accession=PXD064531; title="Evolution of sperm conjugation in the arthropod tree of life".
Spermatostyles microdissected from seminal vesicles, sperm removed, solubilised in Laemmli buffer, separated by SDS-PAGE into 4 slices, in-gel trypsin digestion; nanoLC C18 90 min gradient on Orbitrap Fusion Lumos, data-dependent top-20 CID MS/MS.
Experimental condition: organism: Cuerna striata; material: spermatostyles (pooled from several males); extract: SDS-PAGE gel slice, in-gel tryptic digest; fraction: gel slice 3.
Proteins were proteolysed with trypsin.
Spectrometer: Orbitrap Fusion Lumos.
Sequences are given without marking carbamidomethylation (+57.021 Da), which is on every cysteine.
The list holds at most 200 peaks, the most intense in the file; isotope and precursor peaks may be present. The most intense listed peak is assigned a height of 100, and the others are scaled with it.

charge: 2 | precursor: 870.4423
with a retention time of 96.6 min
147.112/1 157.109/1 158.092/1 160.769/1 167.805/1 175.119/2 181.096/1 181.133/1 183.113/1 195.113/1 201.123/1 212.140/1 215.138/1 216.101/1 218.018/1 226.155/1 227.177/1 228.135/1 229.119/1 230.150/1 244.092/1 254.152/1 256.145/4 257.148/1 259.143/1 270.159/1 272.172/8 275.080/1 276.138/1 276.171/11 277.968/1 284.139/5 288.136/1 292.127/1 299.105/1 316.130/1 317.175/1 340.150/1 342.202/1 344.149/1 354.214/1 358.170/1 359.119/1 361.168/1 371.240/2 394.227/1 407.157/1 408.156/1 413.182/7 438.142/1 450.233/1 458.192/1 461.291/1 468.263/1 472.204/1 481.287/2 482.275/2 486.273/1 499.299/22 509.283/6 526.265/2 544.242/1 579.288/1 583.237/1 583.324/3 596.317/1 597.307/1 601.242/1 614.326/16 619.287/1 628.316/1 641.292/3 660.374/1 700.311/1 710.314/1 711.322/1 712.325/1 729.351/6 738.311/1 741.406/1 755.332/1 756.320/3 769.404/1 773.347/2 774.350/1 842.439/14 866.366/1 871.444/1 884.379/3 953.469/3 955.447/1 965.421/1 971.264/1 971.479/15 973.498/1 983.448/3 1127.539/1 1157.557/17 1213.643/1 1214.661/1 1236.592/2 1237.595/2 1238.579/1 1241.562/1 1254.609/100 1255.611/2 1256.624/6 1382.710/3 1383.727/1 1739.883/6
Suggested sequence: [Gln->pyro-Glu]-QVFKPWELDDQVPR 0.99
Modified residues: cyclisation to pyroglutamate on the N-terminus
Calculated mass: 1738.8679 Da
Backbone bonds with an ion: 11 of 13
Precursor neutral mass: 1738.870 Da
Order not fixed by the main ion series: Q1-F3
Ions assigned:
157.109 y1-H2O
158.092 y1-NH3
175.119 y1
183.113 a2
201.123 int. LD-CO
226.155 int. KP
228.135 int. QV
229.119 int. LD
244.092 int. DQ
256.145 int. PW-CO
257.148 int. PW-CO iso1
272.172 y2
276.171 int. FK
284.139 int. PW
288.136 int. WE-CO
316.130 int. WE
354.214 y3-NH3
359.119 int. DDQ
371.240 y3
413.182 int. PWE
458.192 int. DDQV
468.263 b4-H2O
472.204 int. LDDQ
481.287 y4-H2O
482.275 y4-NH3
486.273 b4
499.299 y4
526.265 int. PWEL
544.242 int. WELD
579.288 y9^2
583.324 b5
596.317 y5-H2O
614.326 y5
641.292 int. PWELD
729.351 y6
741.406 a6
756.320 int. PWELDD
769.404 b6
842.439 y7
953.469 y8-H2O
971.479 y8
1157.557 y9
1236.592 y10-H2O
1237.595 y10-H2O iso1
1254.609 y10
1255.611 y10 iso1
1382.710 y11
1739.883 p